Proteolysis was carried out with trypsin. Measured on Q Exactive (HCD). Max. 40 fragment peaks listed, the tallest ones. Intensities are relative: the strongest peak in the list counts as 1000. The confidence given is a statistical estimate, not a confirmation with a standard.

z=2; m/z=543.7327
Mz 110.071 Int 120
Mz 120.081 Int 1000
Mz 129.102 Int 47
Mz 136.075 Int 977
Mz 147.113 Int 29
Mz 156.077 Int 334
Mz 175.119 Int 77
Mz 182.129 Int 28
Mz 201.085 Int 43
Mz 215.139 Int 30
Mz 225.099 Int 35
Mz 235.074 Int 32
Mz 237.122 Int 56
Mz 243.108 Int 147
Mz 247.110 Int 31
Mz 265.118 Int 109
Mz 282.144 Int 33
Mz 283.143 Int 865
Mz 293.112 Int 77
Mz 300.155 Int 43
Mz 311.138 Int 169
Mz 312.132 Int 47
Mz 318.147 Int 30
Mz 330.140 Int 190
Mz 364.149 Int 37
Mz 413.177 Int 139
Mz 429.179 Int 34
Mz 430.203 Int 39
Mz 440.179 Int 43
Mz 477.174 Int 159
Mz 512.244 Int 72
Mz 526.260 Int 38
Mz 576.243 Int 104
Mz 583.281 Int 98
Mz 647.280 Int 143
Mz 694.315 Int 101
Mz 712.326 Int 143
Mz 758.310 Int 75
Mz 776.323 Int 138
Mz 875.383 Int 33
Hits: {"FYEAVM(ox)SSH": "almost certain"}
Mods: oxidation on M6; Monoisotopic mass: 1085.4488 Da; Precursor mass error: +1.9 ppm; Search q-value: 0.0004; Peptide ends: one end was not made by the enzyme
Assignments: 110.07 (imm H); 120.08 (imm F); 136.08 (imm Y); 156.08 (y(1)); 201.09 (int EA); 225.10 (y(2)-H2O); 235.07 (int M(ox)S); 243.11 (y(2)); 247.11 (int VM(ox)); 265.12 (int YE-CO); 282.14 (int EAV-H2O); 283.14 (a(2)); 293.11 (int YE); 300.16 (int EAV); 311.14 (b(2)); 312.13 (y(3)-H2O); 318.15 (int AVM(ox)); 330.14 (y(3)); 364.15 (int YEA); 413.18 (y(4)-CH4SO); 440.18 (b(3)); 477.17 (y(4)); 512.24 (y(5)-CH4SO); 576.24 (y(5)); 583.28 (y(6)-CH4SO); 647.28 (y(6)); 712.33 (y(7)-CH4SO); 758.31 (y(7)-H2O); 776.32 (y(7)); 875.38 (y(8)-CH4SO)